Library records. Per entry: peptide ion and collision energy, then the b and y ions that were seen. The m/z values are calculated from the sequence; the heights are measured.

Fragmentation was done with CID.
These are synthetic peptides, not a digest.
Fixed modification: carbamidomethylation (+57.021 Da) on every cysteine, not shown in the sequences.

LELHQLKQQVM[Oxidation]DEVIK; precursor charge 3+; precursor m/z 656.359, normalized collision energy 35
1) 243.1339 0.20 b2+
2) 247.1421 0.01 b4++
3) 260.1969 0.06 y2+
4) 311.1714 0.02 b5++
5) 356.2180 0.06 b3+
6) 359.2653 0.07 y3+
7) 367.7134 0.01 b6++
8) 425.2230 0.04 y7++
9) 431.7609 0.04 b7++
10) 488.3079 0.28 y4+
11) 489.2522 0.10 y8++
12) 493.2769 0.22 b4+
13) 495.7902 0.08 b8++
14) 553.2816 0.09 y9++
15) 559.8195 0.18 b9++
16) 603.3348 0.18 y5+
17) 609.3537 0.23 b10++
18) 617.3290 0.33 y10++
19) 621.3355 0.33 b5+
20) 673.8710 0.24 y11++
21) 682.8714 0.08 b11++
22) 734.4196 0.36 b6+
23) 737.9003 0.65 y12++
24) 740.3848 0.36 b12++
25) 750.3702 0.39 y6+
26) 804.9061 0.29 b13++
27) 806.4298 1.00 y13++
28) 849.4387 0.26 y7+
29) 854.4404 0.64 b14++
30) 862.5145 0.63 b7+
31) 862.9718 0.63 y14++
32) 910.9824 0.37 b15++
33) 927.4931 0.11 y15++
34) 977.4972 0.16 y8+
35) 990.5731 0.04 b8+
36) 1105.5558 0.09 y9+
37) 1118.6317 0.02 b9+
38) 1217.7001 0.03 b10+
39) 1233.6508 0.01 y10+
40) 1346.7349 0.01 y11+
41) 1364.7355 0.01 b11+
42) 1474.7933 0.01 y12+

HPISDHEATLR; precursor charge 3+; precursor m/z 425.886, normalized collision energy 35
1) 144.6051 0.01 y2++
2) 175.1190 0.02 y1+
3) 195.1290 0.01 y3++
4) 235.1190 0.05 b2+
5) 275.6346 0.02 b5++
6) 288.2030 0.02 y2+
7) 295.1689 0.01 y5++
8) 344.1641 0.14 b6++
9) 348.2030 0.01 b3+
10) 363.6983 0.12 y6++
11) 389.2507 0.05 y3+
12) 408.6854 0.18 b7++
13) 421.2118 0.01 y7++
14) 435.2350 0.02 b4+
15) 444.2039 0.02 b8++
16) 460.2878 0.21 y4+
17) 464.7278 0.05 y8++
18) 494.7278 0.01 b9++
19) 521.2698 0.11 y9++
20) 550.2620 0.07 b5+
21) 551.2698 0.03 b10++
22) 569.7962 1.00 y10++
23) 589.3304 0.16 y5+
24) 687.3209 0.02 b6+
25) 726.3893 0.01 y6+
26) 816.3635 0.01 b7+
27) 841.4163 0.01 y7+
28) 887.4006 0.01 b8+
29) 928.4483 0.02 y8+
30) 988.4483 0.01 b9+
31) 1041.5323 0.01 y9+

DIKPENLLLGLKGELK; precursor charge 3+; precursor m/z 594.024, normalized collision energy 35
1) 195.1234 0.01 y3++
2) 223.6341 0.01 y4++
3) 227.6366 0.01 b4++
4) 229.1183 0.02 b2+
5) 260.1969 0.26 y2+
6) 292.1579 0.01 b5++
7) 344.2236 0.03 y6++
8) 349.1794 0.01 b6++
9) 357.2133 0.03 b3+
10) 372.7343 0.07 y7++
11) 389.2395 0.01 y3+
12) 405.7214 0.05 b7++
13) 429.2764 0.09 y8++
14) 446.2609 0.10 y4+
15) 454.2660 0.03 b4+
16) 462.2635 0.03 b8++
17) 485.8184 0.07 y9++
18) 518.8055 0.10 b9++
19) 542.3604 0.02 y10++
20) 547.3162 0.01 b10++
21) 574.3559 0.06 y5+
22) 583.3086 0.07 b5+
23) 599.3819 0.04 y11++
24) 603.8583 0.01 b11++
25) 687.4399 0.03 y6+
26) 696.4165 0.03 b13++
27) 697.3515 0.07 b6+
28) 712.4296 1.00 y13++
29) 744.4614 0.25 y7+
30) 760.9377 0.74 b14++
31) 776.4771 0.26 y14++
32) 810.4356 0.11 b7+
33) 817.4798 0.05 b15++
34) 857.5455 0.17 y8+
35) 923.5197 0.07 b8+
36) 970.6295 0.04 y9+
37) 1036.6038 0.03 b9+
38) 1093.6252 0.01 b10+
39) 1197.7566 0.01 y11+
40) 1206.7092 0.03 b11+
41) 1326.7991 0.01 y12+

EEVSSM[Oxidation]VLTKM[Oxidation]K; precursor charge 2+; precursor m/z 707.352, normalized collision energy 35
1) 259.0925 0.25 b2+
2) 294.1482 0.33 y2+
3) 358.1609 0.19 b3+
4) 368.2253 0.01 y6++
5) 422.2432 0.29 y3+
6) 445.1929 0.05 b4+
7) 485.2590 0.09 y8++
8) 523.2908 0.76 y4+
9) 528.7750 0.49 y9++
10) 532.2249 0.05 b5+
11) 578.3093 1.00 y10++
12) 634.2991 0.90 b11++
13) 636.3749 0.53 y5+
14) 679.2603 0.12 b6+
15) 735.4433 0.35 y6+
16) 778.3287 0.14 b7+
17) 882.4787 0.21 y7+
18) 891.4128 0.16 b8+
19) 969.5107 0.35 y8+
20) 992.4605 0.60 b9+
21) 1056.5427 0.71 y9+
22) 1120.5554 0.17 b10+
23) 1155.6112 0.19 y10+
24) 1267.5908 0.19 b11+
25) 1284.6538 0.01 y11+

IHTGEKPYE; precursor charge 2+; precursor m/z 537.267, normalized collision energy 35
1) 251.1503 0.45 b2+
2) 311.1237 0.03 y2+
3) 352.1979 0.08 b3+
4) 382.2085 0.01 b7++
5) 408.1765 0.06 y3+
6) 409.2194 0.05 b4+
7) 412.1953 0.01 y7++
8) 463.7402 0.17 b8++
9) 480.7247 0.34 y8++
10) 666.3569 0.09 b6+
11) 722.3356 0.18 y6+
12) 763.4097 0.03 b7+
13) 823.3832 1.00 y7+
14) 926.4730 0.04 b8+

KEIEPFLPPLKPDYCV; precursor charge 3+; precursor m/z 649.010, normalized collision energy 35
1) 186.1181 0.01 b3++
2) 258.1448 0.01 b2+
3) 278.1169 0.01 y2+
4) 299.1658 0.01 b5++
5) 371.2289 0.01 b3+
6) 372.7000 0.01 b6++
7) 391.1811 0.01 y6++
8) 429.2420 0.05 b7++
9) 441.1802 0.01 y3+
10) 477.7684 0.06 b8++
11) 496.2495 0.01 y8++
12) 500.2715 0.01 b4+
13) 526.2947 0.01 b9++
14) 544.7759 1.00 y9++
15) 582.8368 0.02 b10++
16) 597.3243 0.01 b5+
17) 601.3179 0.04 y10++
18) 653.2599 0.01 y5+
19) 695.4106 0.01 b12++
20) 723.3785 0.01 y12++
21) 744.3926 0.07 b6+
22) 752.9241 0.02 b13++
23) 781.3549 0.01 y6+
24) 834.4558 0.15 b14++
25) 844.4418 0.01 y14++
26) 857.4767 0.46 b7+
27) 894.4390 0.01 y7+
28) 908.9631 0.01 y15++
29) 914.4711 0.38 b15++
30) 954.5295 0.01 b8+
31) 991.4918 0.05 y8+
32) 1051.5823 0.01 b9+
33) 1088.5444 0.05 y9+
34) 1164.6664 0.01 b10+
35) 1201.6285 0.01 y10+
36) 1445.7498 0.01 y12+

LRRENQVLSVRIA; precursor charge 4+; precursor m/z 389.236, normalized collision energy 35
1) 180.1237 0.01 y3++
2) 185.7836 0.01 b4+++
3) 203.1390 0.03 y2+
4) 223.7979 0.01 b5+++
5) 229.6579 0.02 y4++
6) 266.4841 0.02 b6+++
7) 270.1924 0.02 b2+
8) 273.1739 0.14 y5++
9) 278.1717 0.03 b4++
10) 299.5069 0.29 b7+++
11) 329.7159 0.06 y6++
12) 335.1932 0.04 b5++
13) 337.2016 0.57 b8+++
14) 359.2401 0.17 y3+
15) 366.2122 0.27 b9+++
16) 399.2225 0.53 b6++
17) 399.2350 0.53 b10+++
18) 426.2935 0.01 b3+
19) 443.2794 0.01 y8++
20) 448.7567 1.00 b7++
21) 451.2687 0.02 b11+++
22) 458.3085 0.10 y4+
23) 480.9513 0.02 y12+++
24) 488.9634 0.05 b12+++
25) 500.3009 0.06 y9++
26) 505.2987 0.25 b8++
27) 545.3406 0.73 y5+
28) 548.8147 0.07 b9++
29) 555.3362 0.06 b4+
30) 598.3489 0.01 b10++
31) 658.4246 0.05 y6+
32) 669.3791 0.01 b5+
33) 676.3995 0.01 b11++
34) 797.4377 0.01 b6+

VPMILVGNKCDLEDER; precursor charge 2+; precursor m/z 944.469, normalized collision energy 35
1) 304.1616 0.21 y2+
2) 328.1689 0.02 b3+
3) 419.1885 0.05 y3+
4) 441.2530 0.08 b4+
5) 476.7860 0.01 b9++
6) 548.2311 0.03 y4+
7) 554.3371 0.22 b5+
8) 589.7590 0.01 y9++
9) 614.3149 0.01 b11++
10) 618.2697 0.02 y10++
11) 653.4055 0.13 b6+
12) 661.3151 0.33 y5+
13) 667.8039 0.05 y11++
14) 710.4269 0.03 b7+
15) 724.3459 0.09 y12++
16) 735.3782 0.01 b13++
17) 776.3421 0.08 y6+
18) 780.8879 0.16 y13++
19) 792.8917 0.01 b14++
20) 824.4698 0.04 b8+
21) 846.4082 0.11 y14++
22) 857.4130 0.01 b15++
23) 894.9346 0.42 y15++
24) 936.3727 0.14 y7+
25) 952.5648 0.02 b9+
26) 1064.4677 0.13 y8+
27) 1112.5955 0.03 b10+
28) 1178.5106 0.18 y9+
29) 1227.6224 0.23 b11+
30) 1235.5321 1.00 y10+
31) 1334.6005 0.43 y11+
32) 1340.7065 0.04 b12+
33) 1447.6846 0.23 y12+
34) 1469.7490 0.04 b13+
35) 1560.7687 0.04 y13+
36) 1584.7760 0.37 b14+
37) 1691.8091 0.04 y14+
38) 1713.8186 0.05 b15+
39) 1788.8619 0.01 y15+

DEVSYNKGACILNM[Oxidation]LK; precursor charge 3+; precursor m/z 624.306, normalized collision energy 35
1) 204.1198 0.01 y3++
2) 245.0768 0.17 b2+
3) 260.1969 0.01 y2+
4) 261.1412 0.01 y4++
5) 317.6833 0.01 y5++
6) 344.1452 0.08 b3+
7) 374.2253 0.01 y6++
8) 407.2323 0.01 y3+
9) 418.6929 0.01 b7++
10) 431.1772 0.04 b4+
11) 447.2036 0.01 b8++
12) 454.2406 0.05 y7++
13) 482.7222 0.02 b9++
14) 489.7592 0.01 y8++
15) 518.2699 0.01 y9++
16) 521.2752 0.08 y4+
17) 562.7375 0.03 b10++
18) 582.3174 0.02 y10++
19) 594.2406 0.02 b5+
20) 619.2795 0.01 b11++
21) 634.3593 0.12 y5+
22) 639.3389 0.10 y11++
23) 675.8215 0.03 b12++
24) 708.2835 0.01 b6+
25) 720.8705 0.23 y12++
26) 732.8430 0.02 b13++
27) 747.4433 0.06 y6+
28) 764.3865 1.00 y13++
29) 806.3607 0.03 b14++
30) 813.9207 0.70 y14++
31) 836.3785 0.01 b7+
32) 862.9028 0.05 b15++
33) 878.4420 0.01 y15++
34) 893.4000 0.01 b8+
35) 907.4740 0.03 y7+
36) 964.4371 0.02 b9+
37) 978.5111 0.01 y8+
38) 1035.5326 0.01 y9+
39) 1124.4677 0.01 b10+
40) 1163.6276 0.01 y10+
41) 1237.5518 0.01 b11+
42) 1277.6704 0.01 y11+
43) 1350.6359 0.01 b12+
44) 1464.6787 0.01 b13+

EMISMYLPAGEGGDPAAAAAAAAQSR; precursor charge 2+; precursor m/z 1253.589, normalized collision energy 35
1) 374.1744 0.01 b3+
2) 390.2096 0.01 y3+
3) 461.2065 0.05 b4+
4) 461.2467 0.05 y4+
5) 532.2838 0.05 y5+
6) 592.2469 0.01 b5+
7) 603.3209 0.06 y6+
8) 614.3074 0.01 y14++
9) 674.3580 0.06 y7+
10) 707.3395 0.01 y16++
11) 735.8502 0.01 y17++
12) 745.3951 0.08 y8+
13) 755.3102 0.08 b6+
14) 771.3688 0.01 y18++
15) 816.4323 0.08 y9+
16) 819.8951 0.09 y19++
17) 868.3943 0.12 b7+
18) 876.4372 0.07 y20++
19) 887.4694 0.06 y10+
20) 957.9689 0.02 y21++
21) 958.5065 0.02 y11+
22) 965.4471 0.01 b8+
23) 1036.4843 0.03 b9+
24) 1055.5592 0.32 y12+
25) 1067.0051 0.03 y23++
26) 1093.5056 0.02 b10+
27) 1123.5471 0.03 y24++
28) 1170.5862 0.04 y13+
29) 1222.5482 0.07 b11+
30) 1227.6077 0.05 y14+
31) 1279.5697 0.01 b12+
32) 1284.6292 0.17 y15+
33) 1336.5912 0.01 b13+
34) 1413.6718 0.03 y16+
35) 1451.6182 0.07 b14+
36) 1470.6931 0.13 y17+
37) 1541.7302 0.03 y18+
38) 1548.6709 0.01 b15+
39) 1619.7080 0.01 b16+
40) 1638.7831 1.00 y19+
41) 1690.7451 0.03 b17+
42) 1751.8671 0.12 y20+
43) 1761.7822 0.03 b18+
44) 1832.8193 0.02 b19+
45) 1903.8564 0.02 b20+
46) 1914.9304 0.03 y21+
47) 1974.8936 0.03 b21+

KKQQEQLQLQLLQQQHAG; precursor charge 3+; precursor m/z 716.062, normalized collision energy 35
1) 257.1608 0.03 b4++
2) 257.1972 0.03 b2+
3) 284.1353 0.13 y3+
4) 334.6592 0.02 y6++
5) 385.2558 0.08 b3+
6) 391.2012 0.04 y7++
7) 412.1939 0.13 y4+
8) 442.2534 0.07 b7++
9) 506.2827 0.19 b8++
10) 513.3143 0.12 b4+
11) 540.2525 0.34 y5+
12) 562.8248 0.51 b9++
13) 568.3146 0.23 y10++
14) 626.8541 0.51 b10++
15) 632.3439 0.15 y11++
16) 642.3569 0.27 b5+
17) 668.3110 0.77 y6+
18) 683.3961 1.00 b11++
19) 688.8859 0.53 y12++
20) 739.9381 0.33 b12++
21) 752.9152 0.02 y13++
22) 770.4155 0.07 b6+
23) 781.3951 0.52 y7+
24) 803.9674 0.50 b13++
25) 817.4365 0.04 y14++
26) 867.9967 0.31 b14++
27) 881.4658 0.08 y15++
28) 883.4996 0.17 b7+
29) 894.4792 0.54 y8+
30) 932.0260 0.42 b15++
31) 945.4951 0.19 y16++
32) 1000.5554 0.30 b16++
33) 1009.5425 0.44 y17++
34) 1011.5582 0.16 b8+
35) 1022.5378 0.23 y9+
36) 1124.6422 0.09 b9+
37) 1135.6218 0.11 y10+
38) 1252.7008 0.04 b10+
39) 1263.6804 0.03 y11+
40) 1365.7849 0.01 b11+
41) 1478.8689 0.01 b12+
42) 1606.9275 0.01 b13+

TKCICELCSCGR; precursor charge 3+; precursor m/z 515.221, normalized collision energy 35
1) 175.1190 0.01 y1+
2) 196.5892 0.01 y3++
3) 230.1499 0.05 b2+
4) 232.1404 0.04 y2+
5) 240.1052 0.03 y4++
6) 252.1360 0.01 b4++
7) 320.1205 0.17 y5++
8) 332.1513 0.02 b5++
9) 376.6625 0.09 y6++
10) 390.1806 0.03 b3+
11) 392.1711 0.11 y3+
12) 396.6726 0.09 b6++
13) 441.1838 0.04 y7++
14) 453.2146 0.42 b7++
15) 479.2031 1.00 y4+
16) 503.2646 0.35 b4+
17) 521.1992 0.02 y8++
18) 533.2299 0.17 b8++
19) 576.7460 0.05 b9++
20) 577.7412 0.02 y9++
21) 639.2338 0.74 y5+
22) 656.7613 0.02 b10++
23) 657.7565 0.30 y10++
24) 663.2953 0.06 b5+
25) 721.8040 0.01 y11++
26) 752.3178 0.11 y6+
27) 792.3379 0.16 b6+
28) 881.3604 0.03 y7+
29) 905.4219 0.08 b7+
30) 1041.3910 0.01 y8+
31) 1065.4526 0.01 b8+
32) 1152.4846 0.01 b9+